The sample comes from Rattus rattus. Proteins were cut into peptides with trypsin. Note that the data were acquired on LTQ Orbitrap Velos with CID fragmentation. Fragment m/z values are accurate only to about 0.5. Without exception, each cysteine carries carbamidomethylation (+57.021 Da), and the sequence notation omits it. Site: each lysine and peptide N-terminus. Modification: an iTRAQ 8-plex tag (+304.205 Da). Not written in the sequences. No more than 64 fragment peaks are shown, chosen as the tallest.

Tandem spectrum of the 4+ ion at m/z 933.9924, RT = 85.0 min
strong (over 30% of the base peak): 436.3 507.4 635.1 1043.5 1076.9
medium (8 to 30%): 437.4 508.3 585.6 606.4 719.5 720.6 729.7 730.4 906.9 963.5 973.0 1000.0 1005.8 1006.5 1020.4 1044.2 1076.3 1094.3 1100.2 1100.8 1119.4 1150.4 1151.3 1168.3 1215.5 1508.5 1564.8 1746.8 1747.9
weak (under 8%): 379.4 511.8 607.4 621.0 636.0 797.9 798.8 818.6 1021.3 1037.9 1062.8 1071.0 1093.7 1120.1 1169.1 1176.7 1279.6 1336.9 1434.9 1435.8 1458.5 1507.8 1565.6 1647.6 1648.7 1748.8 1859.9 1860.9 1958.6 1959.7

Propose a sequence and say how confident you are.
1. KITAFVPNDGCLNFIEENDEVLVAGFGR	confident, 99%

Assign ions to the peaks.
379.4 y3 | 436.3 y4 | 437.4 y4 13C | 507.4 y5 | 508.3 y5 13C | 511.8 b4++ | 585.6 b5++ | 606.4 y6 | 607.4 y6 13C | 635.1 b6++ | 719.5 y7 | 720.6 y7 13C | 797.9 b9++ | 818.6 y8 | 906.9 b11++ | 963.5 b12++ | 1005.8 b4-NH3 | 1020.4 b13++ | 1062.8 y10 | 1093.7 b14++ | 1150.4 b15++ | 1176.7 y11 | 1279.6 b17++ | 1434.9 y13 | 1435.8 y13 13C | 1458.5 b20++ | 1507.8 b21++

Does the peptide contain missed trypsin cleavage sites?
The chain stayed uncut after K1, which makes 1.